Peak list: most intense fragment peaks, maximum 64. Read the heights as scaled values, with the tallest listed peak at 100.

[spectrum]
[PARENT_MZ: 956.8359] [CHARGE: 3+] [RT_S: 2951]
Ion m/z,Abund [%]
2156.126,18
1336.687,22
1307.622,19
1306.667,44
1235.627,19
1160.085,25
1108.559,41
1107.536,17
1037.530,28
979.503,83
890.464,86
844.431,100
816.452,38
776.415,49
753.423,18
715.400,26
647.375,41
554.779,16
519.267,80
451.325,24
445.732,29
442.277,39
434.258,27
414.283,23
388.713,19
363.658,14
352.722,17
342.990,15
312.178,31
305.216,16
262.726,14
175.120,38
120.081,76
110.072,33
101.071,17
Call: [TMTpro]-EVNENFAIDLIAQQPVNEVEHR [0.99]
Theoretical neutral mass: 2867.4738 Da; Precursor error: +4.2 ppm; Explained intensity: 58%; Backbone bonds with an ion: 13 of 21; Protein: NADH dehydrogenase [ubiquinone] iron-sulfur protein 6, mitochondrial (Ndufs6, P52503); Residues the ladder does not order: V2-N3, I8-D9, P15-E20
Peak assignments: 175.12 -> y1 +R; 312.18 -> y2 +H; 979.50 -> y8; 1107.54 -> y9 +Q; 1235.63 -> y10 +Q; 1306.67 -> y11 +A; 434.26 -> b1 +[TMTpro]-E; 647.38 -> b3 +VN; 776.42 -> b4 +E; 890.46 -> b5 +N; 1037.53 -> b6 +F; 1108.56 -> b7 +A; 1336.69 -> b9 +ID; 1160.09 -> y20-NH3(2+); 101.07 -> imm. Q; 110.07 -> imm. H; 120.08 -> imm. F; 305.22 -> cleaved tag

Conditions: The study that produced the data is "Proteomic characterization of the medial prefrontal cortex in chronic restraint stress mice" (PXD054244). The sample derives from Mus musculus. Conditions of this sample: material: medial prefrontal cortex. Protein cleavage by trypsin. Instrument = Orbitrap Fusion Lumos.